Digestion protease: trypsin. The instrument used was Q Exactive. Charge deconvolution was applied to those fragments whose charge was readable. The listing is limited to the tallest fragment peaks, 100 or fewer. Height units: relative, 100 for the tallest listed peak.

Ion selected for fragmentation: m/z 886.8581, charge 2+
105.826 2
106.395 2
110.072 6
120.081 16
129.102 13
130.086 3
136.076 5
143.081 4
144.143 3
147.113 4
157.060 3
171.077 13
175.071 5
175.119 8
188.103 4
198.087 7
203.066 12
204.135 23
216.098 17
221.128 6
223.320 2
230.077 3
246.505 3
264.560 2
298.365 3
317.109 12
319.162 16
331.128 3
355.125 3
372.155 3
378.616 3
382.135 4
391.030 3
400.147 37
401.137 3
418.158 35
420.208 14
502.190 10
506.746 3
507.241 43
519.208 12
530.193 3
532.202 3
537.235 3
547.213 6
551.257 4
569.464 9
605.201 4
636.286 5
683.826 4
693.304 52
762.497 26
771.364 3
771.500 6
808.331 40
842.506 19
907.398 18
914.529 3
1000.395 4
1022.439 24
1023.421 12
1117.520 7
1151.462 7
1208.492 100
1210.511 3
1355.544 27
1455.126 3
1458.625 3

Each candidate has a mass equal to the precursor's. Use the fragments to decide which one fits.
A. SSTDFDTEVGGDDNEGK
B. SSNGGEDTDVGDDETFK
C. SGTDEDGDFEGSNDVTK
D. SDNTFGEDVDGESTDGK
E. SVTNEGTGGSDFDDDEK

SDNTFGEDVDGESTDGK (D). Matched b and y ions stand at 3 for A, 3 for B, 2 for C, 16 for D and 1 for E.

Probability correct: 0.99
Annotated peaks: 1208.492 is y12+ | 693.304 is y7+ | 507.241 is y5+ | 808.331 is y8+ | 400.147 is b4-H2O+ | 418.158 is b4+ | 1355.544 is y13+ | 1022.439 is y10+ | 204.135 is y2+ | 907.398 is y9+ | 216.098 is NT internal | 120.081 is F immonium | 319.162 is y3+ | 420.208 is y4+ | 129.102 is y1-H2O+ | 317.109 is b3+ | 203.066 is b2+ | 198.087 is NT-H2O internal | 1151.462 is y11+ | 547.213 is b5-H2O+ | 636.286 is y6+ | 175.071 is a2+ | 188.103 is NT-CO internal | 147.113 is y1+ | 130.086 is y1-NH3+ | 230.077 is DN internal